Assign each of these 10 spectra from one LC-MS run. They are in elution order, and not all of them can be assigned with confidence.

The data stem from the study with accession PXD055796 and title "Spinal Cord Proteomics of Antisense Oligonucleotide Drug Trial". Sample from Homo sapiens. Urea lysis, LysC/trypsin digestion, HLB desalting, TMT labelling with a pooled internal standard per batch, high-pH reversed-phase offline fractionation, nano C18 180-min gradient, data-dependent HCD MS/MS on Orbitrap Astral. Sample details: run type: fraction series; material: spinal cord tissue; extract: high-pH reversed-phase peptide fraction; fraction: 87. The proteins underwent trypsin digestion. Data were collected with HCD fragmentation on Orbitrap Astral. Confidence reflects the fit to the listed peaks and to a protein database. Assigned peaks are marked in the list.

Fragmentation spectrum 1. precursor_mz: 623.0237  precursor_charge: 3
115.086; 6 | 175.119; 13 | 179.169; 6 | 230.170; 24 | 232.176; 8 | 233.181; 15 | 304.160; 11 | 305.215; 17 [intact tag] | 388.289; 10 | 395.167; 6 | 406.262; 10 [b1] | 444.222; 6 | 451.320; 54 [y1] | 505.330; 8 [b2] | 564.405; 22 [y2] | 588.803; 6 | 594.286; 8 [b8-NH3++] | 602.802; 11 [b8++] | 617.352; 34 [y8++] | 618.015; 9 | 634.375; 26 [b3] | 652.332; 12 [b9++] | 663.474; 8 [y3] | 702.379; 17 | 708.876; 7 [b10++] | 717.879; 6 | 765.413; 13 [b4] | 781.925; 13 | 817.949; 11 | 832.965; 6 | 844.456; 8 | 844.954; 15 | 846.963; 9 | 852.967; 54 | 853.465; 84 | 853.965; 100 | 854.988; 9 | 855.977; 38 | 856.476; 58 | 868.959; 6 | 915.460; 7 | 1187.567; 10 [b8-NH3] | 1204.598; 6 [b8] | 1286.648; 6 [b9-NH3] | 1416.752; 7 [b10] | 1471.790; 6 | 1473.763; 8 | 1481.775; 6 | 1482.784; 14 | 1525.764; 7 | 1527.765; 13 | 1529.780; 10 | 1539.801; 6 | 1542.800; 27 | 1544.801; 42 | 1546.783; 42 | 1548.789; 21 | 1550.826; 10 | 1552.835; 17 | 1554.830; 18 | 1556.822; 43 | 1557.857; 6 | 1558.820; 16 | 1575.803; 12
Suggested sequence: [TMTpro]-TVEMRD[Dehydrated]GEVIK[TMTpro] (0.50); or [TMTpro]-TVEMRDGE[Dehydrated]VIK[TMTpro] (0.35); or other (0.15)
Organism: Homo sapiens | Observed mass: 1866.049 Da

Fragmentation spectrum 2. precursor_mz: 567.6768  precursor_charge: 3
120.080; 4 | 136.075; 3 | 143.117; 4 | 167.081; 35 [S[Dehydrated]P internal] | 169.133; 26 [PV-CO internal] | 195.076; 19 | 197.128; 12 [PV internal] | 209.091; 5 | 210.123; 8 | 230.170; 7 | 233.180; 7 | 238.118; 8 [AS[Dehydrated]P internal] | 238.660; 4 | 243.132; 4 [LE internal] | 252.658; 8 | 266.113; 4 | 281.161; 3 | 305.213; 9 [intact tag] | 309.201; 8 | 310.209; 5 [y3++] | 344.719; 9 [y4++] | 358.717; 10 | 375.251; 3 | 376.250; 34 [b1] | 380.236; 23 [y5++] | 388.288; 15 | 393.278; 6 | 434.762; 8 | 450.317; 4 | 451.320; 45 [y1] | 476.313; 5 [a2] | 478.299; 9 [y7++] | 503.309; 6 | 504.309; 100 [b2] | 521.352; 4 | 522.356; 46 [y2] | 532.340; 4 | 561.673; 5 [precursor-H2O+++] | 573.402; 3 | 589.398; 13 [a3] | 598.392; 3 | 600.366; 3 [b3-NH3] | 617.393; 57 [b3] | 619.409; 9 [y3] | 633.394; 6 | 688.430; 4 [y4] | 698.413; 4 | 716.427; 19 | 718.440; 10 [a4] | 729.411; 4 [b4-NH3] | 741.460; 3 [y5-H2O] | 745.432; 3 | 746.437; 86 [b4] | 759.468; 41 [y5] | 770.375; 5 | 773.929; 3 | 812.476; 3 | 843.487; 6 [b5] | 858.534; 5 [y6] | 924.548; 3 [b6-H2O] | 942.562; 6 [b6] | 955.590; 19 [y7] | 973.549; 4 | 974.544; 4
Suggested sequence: [TMTpro]-AQLEPVAS[Dehydrated]PAK[TMTpro] (0.90)
Modifications: a TMTpro tag on the N-terminus, dehydration on S8 and a TMTpro tag on K11 | Precursor error: -1.9 ppm | Organism: Homo sapiens | Observed mass: 1700.009 Da

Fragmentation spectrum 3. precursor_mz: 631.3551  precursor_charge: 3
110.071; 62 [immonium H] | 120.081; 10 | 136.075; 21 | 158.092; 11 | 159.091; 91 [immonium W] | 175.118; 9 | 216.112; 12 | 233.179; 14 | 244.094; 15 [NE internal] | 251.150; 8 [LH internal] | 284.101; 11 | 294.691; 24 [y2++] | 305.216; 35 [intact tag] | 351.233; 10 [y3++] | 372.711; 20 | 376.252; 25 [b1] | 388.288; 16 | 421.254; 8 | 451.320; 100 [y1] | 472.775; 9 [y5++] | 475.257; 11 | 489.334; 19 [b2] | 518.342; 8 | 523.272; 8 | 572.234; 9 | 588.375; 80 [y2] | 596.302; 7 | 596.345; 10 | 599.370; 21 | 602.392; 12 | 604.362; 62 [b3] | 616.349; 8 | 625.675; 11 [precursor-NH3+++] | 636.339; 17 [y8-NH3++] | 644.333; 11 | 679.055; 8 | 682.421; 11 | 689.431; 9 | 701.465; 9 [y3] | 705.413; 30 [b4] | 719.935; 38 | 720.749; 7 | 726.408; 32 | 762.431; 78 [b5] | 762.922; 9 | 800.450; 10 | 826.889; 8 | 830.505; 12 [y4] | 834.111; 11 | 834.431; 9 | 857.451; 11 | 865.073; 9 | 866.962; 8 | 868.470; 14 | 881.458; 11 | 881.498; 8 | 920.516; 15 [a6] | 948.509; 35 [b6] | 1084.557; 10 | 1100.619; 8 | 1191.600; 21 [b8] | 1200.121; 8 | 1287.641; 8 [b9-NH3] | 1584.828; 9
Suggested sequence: [TMTpro]-ALDTGWNELHK[TMTpro] (0.99)
Modifications: a TMTpro tag on the N-terminus and a TMTpro tag on K11 | Precursor error: -0.8 ppm | Organism: Homo sapiens | Observed mass: 1891.043 Da

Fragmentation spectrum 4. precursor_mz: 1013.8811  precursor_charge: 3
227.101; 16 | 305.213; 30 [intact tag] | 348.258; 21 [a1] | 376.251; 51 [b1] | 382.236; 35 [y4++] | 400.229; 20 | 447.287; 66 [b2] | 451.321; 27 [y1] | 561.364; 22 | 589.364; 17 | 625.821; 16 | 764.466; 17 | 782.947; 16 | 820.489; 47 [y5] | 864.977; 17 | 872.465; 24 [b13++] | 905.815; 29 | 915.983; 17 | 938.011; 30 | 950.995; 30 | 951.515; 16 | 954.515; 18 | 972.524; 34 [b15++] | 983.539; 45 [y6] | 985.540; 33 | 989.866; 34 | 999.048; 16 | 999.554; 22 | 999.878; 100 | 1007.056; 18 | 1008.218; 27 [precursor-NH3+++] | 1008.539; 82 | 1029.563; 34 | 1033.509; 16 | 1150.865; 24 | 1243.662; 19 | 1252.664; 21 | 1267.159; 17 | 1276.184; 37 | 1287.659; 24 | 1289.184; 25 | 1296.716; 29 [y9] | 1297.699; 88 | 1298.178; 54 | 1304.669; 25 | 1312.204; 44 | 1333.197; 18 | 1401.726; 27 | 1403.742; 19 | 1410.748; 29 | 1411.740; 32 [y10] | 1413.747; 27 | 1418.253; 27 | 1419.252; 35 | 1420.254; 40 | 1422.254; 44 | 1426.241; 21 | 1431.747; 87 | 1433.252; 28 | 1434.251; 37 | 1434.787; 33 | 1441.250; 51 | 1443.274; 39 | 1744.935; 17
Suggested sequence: [TMTpro]-AAPR[Deamidated]TFLRPSPEDEAIYGPNTK[TMTpro] (0.30); or [TMTpro]-AAPRTFLR[Deamidated]PSPEDEAIYGPNTK[TMTpro] (0.10); or other (0.60)
Observed mass: 3038.621 Da

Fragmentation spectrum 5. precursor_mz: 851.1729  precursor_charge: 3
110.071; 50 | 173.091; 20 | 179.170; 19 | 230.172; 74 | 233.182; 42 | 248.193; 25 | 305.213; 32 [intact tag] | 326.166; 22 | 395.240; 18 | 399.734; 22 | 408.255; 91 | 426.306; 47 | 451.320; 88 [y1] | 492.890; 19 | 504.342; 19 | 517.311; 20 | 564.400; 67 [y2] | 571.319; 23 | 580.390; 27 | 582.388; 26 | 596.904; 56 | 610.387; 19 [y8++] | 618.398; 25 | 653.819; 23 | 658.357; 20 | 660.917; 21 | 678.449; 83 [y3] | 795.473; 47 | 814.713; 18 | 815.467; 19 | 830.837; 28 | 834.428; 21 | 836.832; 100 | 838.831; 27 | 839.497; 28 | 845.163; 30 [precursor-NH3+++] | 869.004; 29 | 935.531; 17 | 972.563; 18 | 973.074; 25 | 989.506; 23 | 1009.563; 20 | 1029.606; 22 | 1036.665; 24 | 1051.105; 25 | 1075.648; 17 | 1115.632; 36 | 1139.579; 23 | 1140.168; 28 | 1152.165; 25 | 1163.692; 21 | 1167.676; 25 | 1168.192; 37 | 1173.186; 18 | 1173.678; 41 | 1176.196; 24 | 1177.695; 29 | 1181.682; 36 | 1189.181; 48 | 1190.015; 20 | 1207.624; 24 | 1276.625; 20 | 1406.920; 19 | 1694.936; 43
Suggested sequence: [TMTpro]-M[Oxidation]GNK[TMTpro]YLQRTGVNLK[TMTpro] at M+1 (0.20); or [TMTpro]-K[TMTpro]RILDEIEEHNIK[TMTpro] at M+2 (0.15); or other (0.65)
Observed mass: 2550.497 Da (M+1 peak)

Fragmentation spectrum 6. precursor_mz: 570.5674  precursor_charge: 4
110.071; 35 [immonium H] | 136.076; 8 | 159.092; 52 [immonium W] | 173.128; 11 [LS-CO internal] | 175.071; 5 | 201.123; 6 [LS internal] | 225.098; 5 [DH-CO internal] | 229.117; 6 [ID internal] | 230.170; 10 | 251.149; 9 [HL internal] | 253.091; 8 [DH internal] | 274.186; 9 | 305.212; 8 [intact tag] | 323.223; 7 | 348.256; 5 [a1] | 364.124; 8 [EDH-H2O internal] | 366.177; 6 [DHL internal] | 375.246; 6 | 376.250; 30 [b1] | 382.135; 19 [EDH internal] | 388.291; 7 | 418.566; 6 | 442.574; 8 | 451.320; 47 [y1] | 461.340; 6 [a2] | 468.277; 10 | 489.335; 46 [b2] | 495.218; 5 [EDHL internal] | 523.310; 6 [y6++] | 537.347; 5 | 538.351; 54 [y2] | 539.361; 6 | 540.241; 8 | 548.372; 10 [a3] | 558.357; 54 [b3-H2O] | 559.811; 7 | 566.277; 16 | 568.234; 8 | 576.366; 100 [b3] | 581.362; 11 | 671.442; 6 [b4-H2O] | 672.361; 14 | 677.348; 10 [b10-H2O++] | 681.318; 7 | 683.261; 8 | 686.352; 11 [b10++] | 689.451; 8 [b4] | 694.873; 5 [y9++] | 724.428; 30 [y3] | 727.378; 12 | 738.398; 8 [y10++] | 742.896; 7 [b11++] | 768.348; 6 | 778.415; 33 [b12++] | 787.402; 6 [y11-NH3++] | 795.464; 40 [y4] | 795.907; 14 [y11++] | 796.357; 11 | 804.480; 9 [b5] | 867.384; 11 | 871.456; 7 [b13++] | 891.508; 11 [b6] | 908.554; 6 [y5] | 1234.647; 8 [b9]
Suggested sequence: [TMTpro]-ALSIDSVEDHLAWSK[TMTpro] (0.99)
Modifications: a TMTpro tag on the N-terminus and a TMTpro tag on K15 | Precursor error: -2.2 ppm | Organism: Homo sapiens | Observed mass: 2278.240 Da

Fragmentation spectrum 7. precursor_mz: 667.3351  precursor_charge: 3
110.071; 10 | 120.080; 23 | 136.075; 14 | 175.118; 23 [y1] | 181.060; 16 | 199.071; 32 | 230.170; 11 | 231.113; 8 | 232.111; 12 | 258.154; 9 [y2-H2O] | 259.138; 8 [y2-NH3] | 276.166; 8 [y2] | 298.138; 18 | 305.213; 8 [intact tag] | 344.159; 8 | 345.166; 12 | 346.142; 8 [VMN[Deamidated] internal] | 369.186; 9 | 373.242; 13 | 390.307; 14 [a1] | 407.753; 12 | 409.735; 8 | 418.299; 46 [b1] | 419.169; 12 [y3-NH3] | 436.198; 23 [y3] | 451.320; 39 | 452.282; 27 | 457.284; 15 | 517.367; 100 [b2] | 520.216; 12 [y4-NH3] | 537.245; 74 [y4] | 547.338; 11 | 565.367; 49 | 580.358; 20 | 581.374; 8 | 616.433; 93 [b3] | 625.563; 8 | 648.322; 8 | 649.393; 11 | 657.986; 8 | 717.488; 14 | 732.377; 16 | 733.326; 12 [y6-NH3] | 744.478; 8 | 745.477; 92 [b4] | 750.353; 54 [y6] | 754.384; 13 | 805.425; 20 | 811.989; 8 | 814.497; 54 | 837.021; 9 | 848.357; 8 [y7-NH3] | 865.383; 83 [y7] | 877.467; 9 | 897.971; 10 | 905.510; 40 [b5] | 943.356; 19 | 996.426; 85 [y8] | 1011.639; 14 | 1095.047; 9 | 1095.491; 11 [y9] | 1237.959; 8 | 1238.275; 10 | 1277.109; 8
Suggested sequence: [TMTpro]-LVVEC[Carbamidomethyl]VMN[Deamidated]NVTC[Carbamidomethyl]TR (0.99)
Modifications: a TMTpro tag on the N-terminus, carbamidomethylation on C5, deamidation on N8 and carbamidomethylation on C12 | Precursor error: -1.3 ppm | Organism: Homo sapiens | Observed mass: 1998.983 Da

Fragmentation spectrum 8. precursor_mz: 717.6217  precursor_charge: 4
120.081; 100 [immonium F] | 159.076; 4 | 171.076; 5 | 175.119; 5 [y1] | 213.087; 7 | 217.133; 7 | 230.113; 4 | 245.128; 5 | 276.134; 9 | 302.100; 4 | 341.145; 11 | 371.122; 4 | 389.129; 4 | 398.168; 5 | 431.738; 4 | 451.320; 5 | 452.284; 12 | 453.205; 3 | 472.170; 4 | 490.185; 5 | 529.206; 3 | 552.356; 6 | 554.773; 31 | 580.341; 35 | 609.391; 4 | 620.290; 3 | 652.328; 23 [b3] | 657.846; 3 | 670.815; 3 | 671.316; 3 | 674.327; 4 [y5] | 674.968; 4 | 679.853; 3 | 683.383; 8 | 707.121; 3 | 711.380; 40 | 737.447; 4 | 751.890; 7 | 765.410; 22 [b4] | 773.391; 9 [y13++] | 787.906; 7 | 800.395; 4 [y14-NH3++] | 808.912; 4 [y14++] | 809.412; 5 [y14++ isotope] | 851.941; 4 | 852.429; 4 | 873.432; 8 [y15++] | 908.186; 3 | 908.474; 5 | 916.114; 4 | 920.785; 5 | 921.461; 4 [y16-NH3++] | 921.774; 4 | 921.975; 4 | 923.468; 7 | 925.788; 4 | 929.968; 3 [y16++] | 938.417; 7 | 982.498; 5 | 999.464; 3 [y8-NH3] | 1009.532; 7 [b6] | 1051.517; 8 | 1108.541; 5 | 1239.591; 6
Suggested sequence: [TMTpro]-TMDLPFLEASTLR[Deamidated]AGERPELC[Carbamidomethyl]R (0.25); or other (0.75)
Observed mass: 2866.458 Da

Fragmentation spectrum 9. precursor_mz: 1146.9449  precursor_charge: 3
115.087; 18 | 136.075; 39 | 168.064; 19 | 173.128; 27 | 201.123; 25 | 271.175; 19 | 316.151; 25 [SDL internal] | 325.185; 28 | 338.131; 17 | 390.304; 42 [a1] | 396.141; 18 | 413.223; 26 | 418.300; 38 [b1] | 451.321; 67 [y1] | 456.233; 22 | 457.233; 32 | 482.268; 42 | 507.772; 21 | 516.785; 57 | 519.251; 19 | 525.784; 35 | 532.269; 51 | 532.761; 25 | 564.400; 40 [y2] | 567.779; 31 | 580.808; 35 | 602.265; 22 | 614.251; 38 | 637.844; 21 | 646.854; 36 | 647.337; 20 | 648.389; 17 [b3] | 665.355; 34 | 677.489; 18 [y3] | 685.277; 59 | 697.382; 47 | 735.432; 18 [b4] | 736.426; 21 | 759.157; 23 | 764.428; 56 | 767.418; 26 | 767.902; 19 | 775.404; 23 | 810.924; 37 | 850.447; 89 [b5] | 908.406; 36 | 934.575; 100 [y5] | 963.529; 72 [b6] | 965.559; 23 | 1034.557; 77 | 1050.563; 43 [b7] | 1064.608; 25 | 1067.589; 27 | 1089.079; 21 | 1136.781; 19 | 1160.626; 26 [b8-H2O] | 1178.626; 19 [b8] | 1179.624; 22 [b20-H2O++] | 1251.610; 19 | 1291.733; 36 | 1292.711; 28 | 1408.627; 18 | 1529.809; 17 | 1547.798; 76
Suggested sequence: [TMTpro]-ITESDLSQLTASIRAPSGN[Deamidated]EEPC[Carbamidomethyl]LLK[TMTpro] (0.45); or [TMTpro]-ITESDLSQ[Deamidated]LTASIRAPSGNEEPC[Carbamidomethyl]LLK[TMTpro] (0.35); or other (0.20)
Organism: Homo sapiens | Observed mass: 3437.813 Da

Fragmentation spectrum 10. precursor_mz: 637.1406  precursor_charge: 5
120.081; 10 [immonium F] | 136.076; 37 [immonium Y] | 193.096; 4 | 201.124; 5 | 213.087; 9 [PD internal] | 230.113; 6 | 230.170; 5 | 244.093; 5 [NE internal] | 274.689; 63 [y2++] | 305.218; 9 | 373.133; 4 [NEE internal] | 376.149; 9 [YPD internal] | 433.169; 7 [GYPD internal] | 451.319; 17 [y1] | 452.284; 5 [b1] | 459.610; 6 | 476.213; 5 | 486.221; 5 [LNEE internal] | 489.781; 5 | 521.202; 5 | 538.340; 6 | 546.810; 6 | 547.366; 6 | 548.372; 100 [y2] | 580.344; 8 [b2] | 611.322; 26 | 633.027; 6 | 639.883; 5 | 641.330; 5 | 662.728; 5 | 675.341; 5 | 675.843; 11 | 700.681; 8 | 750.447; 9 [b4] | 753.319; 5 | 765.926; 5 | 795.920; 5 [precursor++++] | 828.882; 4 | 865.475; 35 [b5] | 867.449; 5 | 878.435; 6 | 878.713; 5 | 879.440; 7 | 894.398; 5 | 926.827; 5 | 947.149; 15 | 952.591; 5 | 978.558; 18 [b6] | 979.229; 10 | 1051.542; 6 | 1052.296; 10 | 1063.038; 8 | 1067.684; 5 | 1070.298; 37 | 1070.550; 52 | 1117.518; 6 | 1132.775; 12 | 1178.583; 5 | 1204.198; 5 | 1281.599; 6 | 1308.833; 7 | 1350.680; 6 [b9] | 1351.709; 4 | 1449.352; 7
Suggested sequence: [TMTpro]-FQGLDLNEELYLGGYPDYGAIPK[TMTpro] at M+1 (0.90)
Modifications: a TMTpro tag on the N-terminus and a TMTpro tag on K23 | Organism: Homo sapiens | Observed mass: 3180.667 Da (M+1 peak)